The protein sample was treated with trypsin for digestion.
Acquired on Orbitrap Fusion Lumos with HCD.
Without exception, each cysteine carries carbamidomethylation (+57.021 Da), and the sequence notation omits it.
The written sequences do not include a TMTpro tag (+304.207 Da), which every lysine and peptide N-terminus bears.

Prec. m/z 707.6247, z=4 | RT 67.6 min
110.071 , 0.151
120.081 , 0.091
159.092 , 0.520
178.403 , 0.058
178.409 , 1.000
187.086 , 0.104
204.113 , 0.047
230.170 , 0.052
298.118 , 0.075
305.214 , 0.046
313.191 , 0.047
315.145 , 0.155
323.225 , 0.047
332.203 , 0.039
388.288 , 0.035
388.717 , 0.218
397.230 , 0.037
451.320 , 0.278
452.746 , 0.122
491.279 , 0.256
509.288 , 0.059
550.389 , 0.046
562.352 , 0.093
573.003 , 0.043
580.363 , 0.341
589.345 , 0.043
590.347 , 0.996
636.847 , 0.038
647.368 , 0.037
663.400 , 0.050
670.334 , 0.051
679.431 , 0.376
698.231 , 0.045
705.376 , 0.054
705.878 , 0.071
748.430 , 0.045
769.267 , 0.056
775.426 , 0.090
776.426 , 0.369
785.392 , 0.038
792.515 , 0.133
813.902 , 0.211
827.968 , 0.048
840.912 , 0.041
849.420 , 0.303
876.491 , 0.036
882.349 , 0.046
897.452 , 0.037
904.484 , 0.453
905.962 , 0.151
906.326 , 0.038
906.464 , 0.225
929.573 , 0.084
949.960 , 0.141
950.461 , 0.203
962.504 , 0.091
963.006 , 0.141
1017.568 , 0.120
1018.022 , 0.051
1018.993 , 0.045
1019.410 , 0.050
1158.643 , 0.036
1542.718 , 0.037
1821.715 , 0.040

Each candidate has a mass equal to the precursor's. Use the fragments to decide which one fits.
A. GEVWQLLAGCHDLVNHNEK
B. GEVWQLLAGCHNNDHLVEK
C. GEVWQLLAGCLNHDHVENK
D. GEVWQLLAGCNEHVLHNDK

B
Matches among the b and y ions: 14 for A, 19 for B, 13 for C and 12 for D.

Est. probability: 99%
Fragment annotation:
| m/z | ion |
|---|---|
| 110.071 | imm. H |
| 159.092 | imm. W |
| 305.214 | tag ion |
| 315.145 | internal WQ |
| 451.320 | y1+ |
| 491.279 | b2+ |
| 562.352 | a3+ |
| 580.363 | y2+ |
| 590.347 | b3+ |
| 636.847 | y8++ |
| 679.431 | y3+ |
| 705.376 | y9++ |
| 705.878 | y9++ 13C |
| 748.430 | a4+ |
| 776.426 | b4+ |
| 785.392 | y10++ |
| 792.515 | y4+ |
| 813.902 | y11++ |
| 840.912 | y12-NH3++ |
| 849.420 | y12++ |
| 876.491 | a5+ |
| 897.452 | y13-NH3++ |
| 904.484 | b5+ |
| 905.962 | y13++ |
| 906.464 | y13++ 13C |
| 929.573 | y5+ |
| 949.960 | b14++ |
| 950.461 | b14++ 13C |
| 962.504 | y14++ |
| 963.006 | y14++ 13C |
| 1017.568 | b6+ |
| 1018.022 | y15-NH3++ |
| 1158.643 | y7+ |